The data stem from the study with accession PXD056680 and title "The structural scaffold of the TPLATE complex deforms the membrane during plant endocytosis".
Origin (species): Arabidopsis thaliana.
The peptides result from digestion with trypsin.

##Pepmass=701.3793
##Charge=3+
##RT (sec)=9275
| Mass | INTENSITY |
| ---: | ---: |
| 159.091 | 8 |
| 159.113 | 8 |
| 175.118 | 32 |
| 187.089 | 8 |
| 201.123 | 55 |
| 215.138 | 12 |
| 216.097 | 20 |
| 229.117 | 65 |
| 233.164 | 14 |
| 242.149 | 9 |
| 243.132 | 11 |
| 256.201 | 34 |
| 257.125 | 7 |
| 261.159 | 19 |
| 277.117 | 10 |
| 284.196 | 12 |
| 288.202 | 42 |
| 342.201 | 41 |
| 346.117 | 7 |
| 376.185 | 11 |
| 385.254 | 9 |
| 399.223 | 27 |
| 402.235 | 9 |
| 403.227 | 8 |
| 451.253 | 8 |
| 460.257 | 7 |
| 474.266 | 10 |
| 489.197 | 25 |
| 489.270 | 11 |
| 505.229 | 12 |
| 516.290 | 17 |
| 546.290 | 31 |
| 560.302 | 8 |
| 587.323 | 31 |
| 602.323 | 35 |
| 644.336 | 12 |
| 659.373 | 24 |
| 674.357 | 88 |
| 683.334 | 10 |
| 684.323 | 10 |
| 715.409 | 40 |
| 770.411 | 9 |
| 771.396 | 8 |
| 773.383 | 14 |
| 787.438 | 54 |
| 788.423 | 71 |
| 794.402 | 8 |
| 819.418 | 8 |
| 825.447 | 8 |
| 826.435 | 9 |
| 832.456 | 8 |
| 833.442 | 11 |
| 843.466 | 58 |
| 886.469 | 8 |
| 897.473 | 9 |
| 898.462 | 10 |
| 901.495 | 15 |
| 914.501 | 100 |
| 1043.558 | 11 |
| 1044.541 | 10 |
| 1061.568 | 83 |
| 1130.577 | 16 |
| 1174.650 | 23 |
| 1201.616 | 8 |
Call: (cam)-LLDFLEIASQQLSANLNR
Posterior probability: 60%
Neutral mass: 2101.116 Da
Matched peaks:
| m/z | ion |
|---|---|
| 175.118 | y1 |
| 256.201 | a2 |
| 284.196 | b2 |
| 376.185 | internal LDF |
| 399.223 | b3 |
| 489.270 | internal LDFL |
| 505.229 | internal DFLE |
| 516.290 | y4 |
| 546.290 | b4 |
| 587.323 | y5 |
| 659.373 | b5 |
| 674.357 | y6 |
| 770.411 | b6-H2O |
| 787.438 | y7 |
| 788.423 | b6 |
| 898.462 | y8-NH3 |
| 901.495 | b7 |
| 1043.558 | y9 |
| 1130.577 | y10 |
| 1201.616 | y11 |